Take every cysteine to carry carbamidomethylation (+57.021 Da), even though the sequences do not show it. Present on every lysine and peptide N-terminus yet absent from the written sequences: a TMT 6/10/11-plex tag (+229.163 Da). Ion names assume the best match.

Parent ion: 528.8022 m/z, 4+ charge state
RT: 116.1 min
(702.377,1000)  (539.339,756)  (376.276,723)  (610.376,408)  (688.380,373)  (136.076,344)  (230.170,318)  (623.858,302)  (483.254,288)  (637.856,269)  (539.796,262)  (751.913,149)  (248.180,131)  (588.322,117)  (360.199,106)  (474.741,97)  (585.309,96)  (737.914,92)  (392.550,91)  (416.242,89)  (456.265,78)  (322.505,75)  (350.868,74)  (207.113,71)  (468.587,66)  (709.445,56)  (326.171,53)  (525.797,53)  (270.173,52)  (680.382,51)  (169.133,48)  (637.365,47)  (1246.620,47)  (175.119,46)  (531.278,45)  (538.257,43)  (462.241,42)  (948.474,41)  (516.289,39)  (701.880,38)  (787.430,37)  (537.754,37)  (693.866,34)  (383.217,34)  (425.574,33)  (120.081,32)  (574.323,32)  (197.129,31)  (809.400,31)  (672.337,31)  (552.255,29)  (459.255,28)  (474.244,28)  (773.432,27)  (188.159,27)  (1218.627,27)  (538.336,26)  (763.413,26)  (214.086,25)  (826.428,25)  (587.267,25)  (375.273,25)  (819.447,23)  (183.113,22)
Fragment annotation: 376.276 (y1 +K) | 539.339 (y2 +Y) | 270.173 (y2^2) | 610.376 (y3 +A) | 709.445 (y4 +V) | 456.265 (b2 +PE) | 585.309 (b3 +E) | 672.337 (b4 +S) | 809.400 (b5 +H) | 483.254 (b6^2 +R) | 322.505 (b6^3) | 539.796 (b7^2 +L) | 360.199 (b7^3) | 588.322 (b8^2 +P) | 392.550 (b8^3) | 637.856 (b9^2 +V) | 425.574 (b9^3) | 702.377 (b10^2 +E) | 468.587 (b10^3) | 751.913 (b11^2 +V) | 787.430 (b12^2 +A) | 948.474 (b6-NH3) | 474.244 (b6-H2O^2) | 474.741 (b6-NH3^2) | 531.278 (b7-NH3^2) | 693.866 (b10-NH3^2) | 169.133 (internal-PV-CO) | 197.129 (internal-PV) | 326.171 (internal-PVE) | 136.076 (Imm-Y) | 230.170 (cleaved tag)
Leading candidate: PEESHRLPVEVAYK (almost certain)
Modified residues: only the fixed ones
Molecular formula: C90[13C]8H156N22[15N]2O27
Theoretical neutral mass: 2111.1781 Da
Mass error: +0.8 ppm
Explained intensity: 74%
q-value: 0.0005
Protein match: Plectin (PLEC, Q15149)
Location: 4192-4205
Organism: Homo sapiens
Measured neutral mass: 2111.180 Da
Residues whose order the peaks leave open: P1-E2

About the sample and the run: Organism of origin: Homo sapiens. Proteogenomic study of lung adenocarcinoma in never-smokers lacking EGFR and ALK alterations, integrating genome, transcriptome and TMT-based proteome and phosphoproteome of tumors and adjacent normal tissue. Tumors were classified into proliferation, immune, angiogenesis and metabolism subgroups with distinct outcomes. Each run is one high-pH fraction of a TMT 10-plex set mixing several patients' samples. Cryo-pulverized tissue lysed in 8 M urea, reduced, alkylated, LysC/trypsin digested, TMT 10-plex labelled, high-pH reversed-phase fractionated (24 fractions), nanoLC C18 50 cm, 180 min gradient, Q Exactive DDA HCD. Recorded for this sample: material: lung tissue; clinical group: never-smoker lung adenocarcinoma without EGFR or ALK alteration; extract: tryptic peptides, high-pH reversed-phase fraction, global proteome; fraction: 11. The digesting enzyme was trypsin. Measured on Q Exactive (HCD).